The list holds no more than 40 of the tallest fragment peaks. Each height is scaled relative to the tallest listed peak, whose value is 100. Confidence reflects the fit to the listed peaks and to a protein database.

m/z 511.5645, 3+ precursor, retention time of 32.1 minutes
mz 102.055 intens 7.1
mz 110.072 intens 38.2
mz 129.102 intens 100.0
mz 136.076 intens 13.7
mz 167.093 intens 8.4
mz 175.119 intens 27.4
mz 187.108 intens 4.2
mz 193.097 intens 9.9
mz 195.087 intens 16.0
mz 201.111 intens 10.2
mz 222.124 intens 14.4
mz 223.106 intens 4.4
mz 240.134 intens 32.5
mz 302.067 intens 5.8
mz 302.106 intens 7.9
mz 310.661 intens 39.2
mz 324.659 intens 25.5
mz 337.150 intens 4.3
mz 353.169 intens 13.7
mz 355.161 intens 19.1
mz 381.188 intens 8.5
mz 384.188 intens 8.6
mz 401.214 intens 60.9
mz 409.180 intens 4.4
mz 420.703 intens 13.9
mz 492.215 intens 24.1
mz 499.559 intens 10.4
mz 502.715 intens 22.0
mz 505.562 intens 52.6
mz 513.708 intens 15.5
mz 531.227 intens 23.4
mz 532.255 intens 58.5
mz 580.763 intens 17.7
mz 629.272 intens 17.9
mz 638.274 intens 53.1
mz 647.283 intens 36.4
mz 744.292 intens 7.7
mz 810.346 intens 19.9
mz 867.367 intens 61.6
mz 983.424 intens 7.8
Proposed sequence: EKDVGHGYDMPER [confident]
Mods: none; Formula: C64H97N19O23S; Calculated mass: 1531.6725 Da; Error: -0.6 ppm; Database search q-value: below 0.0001; Observed mass: 1531.672 Da; Residues whose order the peaks leave open: E1-K2, P11-E12
Assigned peaks:
y1 +R	175.119
y3 +PE	401.214
y3^2	201.111
y4 +M	532.255
y5 +D	647.283
y6 +Y	810.346
y7 +G	867.367
y8^2 +H	502.715
y9^2 +G	531.227
y10^2 +V	580.763
y11^2 +D	638.274
y3-NH3	384.188
y5-H2O	629.272
b2-H2O	240.134
b3-H2O	355.161
b6-H2O^2	324.659
b7-H2O^2	353.169
b9-H2O	983.424
b9-H2O^2	492.215
a1	102.055
precursor-H2O^3	505.562
int(GH-CO)	167.093
int(GH)	195.087
int(DVGH)	409.180
imm(H)	110.072
imm(Y)	136.076

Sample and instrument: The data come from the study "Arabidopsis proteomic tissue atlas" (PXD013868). This one is from Arabidopsis thaliana. Sample details: strain: Columbia-0; genotype: wild type. Peptides were produced with trypsin as the protease. Run on Q Exactive HF, fragmented with HCD.